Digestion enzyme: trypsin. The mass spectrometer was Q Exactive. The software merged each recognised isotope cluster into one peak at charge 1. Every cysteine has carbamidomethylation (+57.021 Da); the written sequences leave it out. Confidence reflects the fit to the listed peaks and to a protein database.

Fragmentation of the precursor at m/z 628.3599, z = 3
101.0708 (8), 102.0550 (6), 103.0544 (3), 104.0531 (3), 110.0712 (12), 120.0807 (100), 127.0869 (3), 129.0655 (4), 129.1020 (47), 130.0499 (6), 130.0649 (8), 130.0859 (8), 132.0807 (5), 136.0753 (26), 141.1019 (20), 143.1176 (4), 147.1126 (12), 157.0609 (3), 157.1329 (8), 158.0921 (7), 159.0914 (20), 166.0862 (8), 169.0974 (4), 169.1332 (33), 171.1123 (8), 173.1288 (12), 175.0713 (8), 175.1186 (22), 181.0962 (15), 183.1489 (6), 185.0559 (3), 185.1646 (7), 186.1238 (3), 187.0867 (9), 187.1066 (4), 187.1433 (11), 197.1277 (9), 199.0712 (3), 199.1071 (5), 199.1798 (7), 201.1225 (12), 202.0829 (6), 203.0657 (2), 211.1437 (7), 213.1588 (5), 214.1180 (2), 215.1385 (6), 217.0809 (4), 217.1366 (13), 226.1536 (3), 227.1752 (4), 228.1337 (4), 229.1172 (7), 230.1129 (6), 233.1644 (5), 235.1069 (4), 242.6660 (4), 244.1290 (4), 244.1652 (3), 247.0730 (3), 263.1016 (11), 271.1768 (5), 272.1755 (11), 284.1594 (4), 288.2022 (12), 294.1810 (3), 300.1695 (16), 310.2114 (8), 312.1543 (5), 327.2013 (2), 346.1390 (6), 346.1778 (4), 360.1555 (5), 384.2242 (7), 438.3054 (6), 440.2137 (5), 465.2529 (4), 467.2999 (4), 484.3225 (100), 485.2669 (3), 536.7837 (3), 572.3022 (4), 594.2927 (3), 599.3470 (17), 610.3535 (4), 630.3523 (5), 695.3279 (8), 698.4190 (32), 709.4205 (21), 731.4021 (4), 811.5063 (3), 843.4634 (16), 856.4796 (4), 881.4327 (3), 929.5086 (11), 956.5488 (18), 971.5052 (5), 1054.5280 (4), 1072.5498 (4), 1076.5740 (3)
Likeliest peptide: DGVKPLVFDTIVDPVIR (prob. 99%)
Chemical formula: C87H143N21O25
Theoretical neutral mass: 1882.0564 Da
Precursor mass error: +0.8 ppm
Matched intensity: 38%
Backbone bonds with an ion: 10 of 16
Assignments: Imm-F (120.08), y1-NH3 (158.09), y1 (175.12), y4(2+) (242.67), a3 (244.13), y2-NH3 (271.18), y2 (288.20), internal PLV (310.21), internal VDP (312.15), internal VKPL (438.31), y4-NH3 (467.30), y4 (484.32), b10(2+) (536.78), internal PLVFD (572.30), y5 (599.35), b6 (610.35), y6 (698.42), b7 (709.42), y7 (811.51), b8 (856.48), b9 (971.51), b10 (1072.55)